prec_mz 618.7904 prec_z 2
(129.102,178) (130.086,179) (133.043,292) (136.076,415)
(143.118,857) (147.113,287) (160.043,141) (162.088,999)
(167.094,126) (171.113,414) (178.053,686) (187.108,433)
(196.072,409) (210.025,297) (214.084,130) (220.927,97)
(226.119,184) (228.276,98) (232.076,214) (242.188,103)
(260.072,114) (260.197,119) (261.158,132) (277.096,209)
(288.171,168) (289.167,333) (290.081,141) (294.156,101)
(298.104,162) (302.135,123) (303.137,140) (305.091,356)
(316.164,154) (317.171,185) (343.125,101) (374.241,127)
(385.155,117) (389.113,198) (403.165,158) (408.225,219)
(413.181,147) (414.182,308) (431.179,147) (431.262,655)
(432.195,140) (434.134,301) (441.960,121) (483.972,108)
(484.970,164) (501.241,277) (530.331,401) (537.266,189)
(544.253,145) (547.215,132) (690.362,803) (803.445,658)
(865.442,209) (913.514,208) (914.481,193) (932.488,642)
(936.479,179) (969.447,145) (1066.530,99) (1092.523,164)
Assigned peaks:
147.113 → y1
260.197 → y2
374.241 → y3
431.262 → y4
530.331 → y5
690.362 → y6
803.445 → y7
932.488 → y8
1092.523 → y9
305.091 → b2
434.134 → b3
547.215 → b4
129.102 → y1-H2O
130.086 → y1-NH3
242.188 → y2-H2O
914.481 → y8-H2O
277.096 → a2
385.155 → internal C[Carbamidomethyl]EL-H2O
403.165 → internal C[Carbamidomethyl]EL
133.043 → imm(C(cam))
ID: [Carbamidomethyl]-SC[Carbamidomethyl]ELC[Carbamidomethyl]VGNIK, probability 0.85
Modifications: carbamidomethylation on the N-terminus, carbamidomethylation on C2 and carbamidomethylation on C5; Chemical formula: C49H85N15O18S2; Precursor mass error: +1.9 ppm; Bond coverage: 9 of 9; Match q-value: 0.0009

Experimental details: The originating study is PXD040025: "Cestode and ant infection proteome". The sample material stems from Temnothorax nylanderi. The digestion used trypsin. Tandem mass spectra were obtained on Q Exactive HF by means of HCD fragmentation.